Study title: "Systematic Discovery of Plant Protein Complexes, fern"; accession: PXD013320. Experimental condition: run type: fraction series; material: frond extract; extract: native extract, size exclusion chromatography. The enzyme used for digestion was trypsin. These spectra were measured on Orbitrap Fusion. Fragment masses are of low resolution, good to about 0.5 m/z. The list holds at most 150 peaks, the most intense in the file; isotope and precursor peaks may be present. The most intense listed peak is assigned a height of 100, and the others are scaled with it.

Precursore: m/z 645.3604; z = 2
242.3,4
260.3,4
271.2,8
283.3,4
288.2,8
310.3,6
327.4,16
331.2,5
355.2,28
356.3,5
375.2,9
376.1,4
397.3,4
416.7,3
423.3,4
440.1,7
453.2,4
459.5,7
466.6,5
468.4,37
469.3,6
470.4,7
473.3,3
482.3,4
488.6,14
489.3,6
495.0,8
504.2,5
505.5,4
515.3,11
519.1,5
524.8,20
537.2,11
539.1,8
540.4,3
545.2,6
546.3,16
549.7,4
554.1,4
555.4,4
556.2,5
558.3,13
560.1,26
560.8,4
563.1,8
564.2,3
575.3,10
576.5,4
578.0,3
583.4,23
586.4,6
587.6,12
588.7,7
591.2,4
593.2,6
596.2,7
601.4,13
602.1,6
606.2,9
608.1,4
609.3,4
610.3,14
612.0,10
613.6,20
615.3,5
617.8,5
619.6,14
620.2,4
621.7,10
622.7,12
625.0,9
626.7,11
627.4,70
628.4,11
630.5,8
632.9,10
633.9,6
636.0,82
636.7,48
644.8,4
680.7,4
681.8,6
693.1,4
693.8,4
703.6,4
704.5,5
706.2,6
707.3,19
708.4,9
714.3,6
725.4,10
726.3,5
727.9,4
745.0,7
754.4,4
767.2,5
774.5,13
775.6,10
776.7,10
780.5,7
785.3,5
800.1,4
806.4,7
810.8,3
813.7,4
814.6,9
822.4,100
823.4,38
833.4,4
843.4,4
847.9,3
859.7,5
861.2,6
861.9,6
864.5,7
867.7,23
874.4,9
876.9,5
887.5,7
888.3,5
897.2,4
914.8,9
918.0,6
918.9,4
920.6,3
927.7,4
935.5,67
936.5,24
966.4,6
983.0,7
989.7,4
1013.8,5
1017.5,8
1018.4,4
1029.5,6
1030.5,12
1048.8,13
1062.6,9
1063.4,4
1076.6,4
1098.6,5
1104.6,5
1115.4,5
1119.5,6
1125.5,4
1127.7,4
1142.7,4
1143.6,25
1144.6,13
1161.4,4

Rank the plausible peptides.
{"LGALLDTM(+15.99)QALK": "99%"}

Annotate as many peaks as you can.
260.3 is y2, 327.4 is a4, 331.2 is y3, 355.2 is b4, 356.3 is b4 iso1, 468.4 is b5, 469.3 is b5 iso1, 524.8 is y9(2+), 583.4 is b6, 606.2 is y5, 636.0 is precursor-H2O(2+), 707.3 is y6, 708.4 is y6 iso1, 822.4 is y7, 823.4 is y7 iso1, 935.5 is y8, 936.5 is y8 iso1, 1030.5 is b10, 1048.8 is y9, 1119.5 is y10, 1143.6 is b11, 1144.6 is b11 iso1